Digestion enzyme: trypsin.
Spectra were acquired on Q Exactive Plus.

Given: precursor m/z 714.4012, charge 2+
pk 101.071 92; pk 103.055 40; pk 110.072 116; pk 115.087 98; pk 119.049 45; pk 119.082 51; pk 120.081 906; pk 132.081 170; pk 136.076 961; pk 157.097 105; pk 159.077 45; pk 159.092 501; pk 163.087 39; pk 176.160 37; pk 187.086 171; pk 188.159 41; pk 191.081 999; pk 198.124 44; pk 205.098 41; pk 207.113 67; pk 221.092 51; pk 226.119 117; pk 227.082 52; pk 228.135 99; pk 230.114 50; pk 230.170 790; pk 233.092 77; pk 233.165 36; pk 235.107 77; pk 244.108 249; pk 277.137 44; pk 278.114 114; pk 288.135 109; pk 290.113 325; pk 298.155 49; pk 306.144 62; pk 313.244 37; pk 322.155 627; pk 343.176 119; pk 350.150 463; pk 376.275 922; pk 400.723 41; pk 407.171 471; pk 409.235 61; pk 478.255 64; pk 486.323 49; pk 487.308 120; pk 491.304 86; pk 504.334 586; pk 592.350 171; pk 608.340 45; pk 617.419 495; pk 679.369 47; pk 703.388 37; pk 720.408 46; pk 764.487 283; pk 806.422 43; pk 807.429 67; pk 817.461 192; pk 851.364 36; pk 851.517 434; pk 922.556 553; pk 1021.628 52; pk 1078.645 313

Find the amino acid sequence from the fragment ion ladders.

The 2+ precursor at m/z 714.4012 corresponds to a neutral mass of 1426.788 Da.

From the C-terminus, the y series, with water plus one proton (19.018) as its origin:
y1 376.275: +357.257 = K(+229.16)
y2 504.334: +128.059 = Q
y3 617.419: +113.085 = L/I
y4 764.487: +147.068 = F
y5 851.517: +87.030 = S
y6 922.556: +71.039 = A
y7 1021.628: +99.072 = V
y8 1078.645: +57.017 = G
From: last y ion; to: whole peptide (MH+); difference: 349.15 = a gap consistent with W + Y

Reading from the N-terminal end, the b series starts at a proton (1.007):
b2 350.150: +349.143 = a gap consistent with W + Y
b3 407.171: +57.021 = G

These singly charged ions give only part of the sequence: [349.143 Da]GVASFLQK(tmt). L is written for L/I.

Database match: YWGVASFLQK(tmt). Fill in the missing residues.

The gap of 349.143 is YW, calculated 349.143.
Peptide mass: 1426.781 Da (calculated).

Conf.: very strong, 99%
Peak identities:
imm(Y)	136.076
y1	376.275
imm(F)	120.081
tag ion	230.170
a2	322.155
y2	504.334
y6	922.556
imm(W)	159.092
y3	617.419
b3	407.171
b2	350.150
y5	851.517
y8	1078.645
y4	764.487
WG internal	244.108
y2-NH3	487.308
WGV internal	343.176
ASF-H2O internal	288.135
GV internal	157.097
GVA internal	228.135
imm(Q)	101.071
SF internal	235.107
SF-CO internal	207.113
ASF internal	306.144
y7	1021.628
y2-H2O	486.323
AS internal	159.077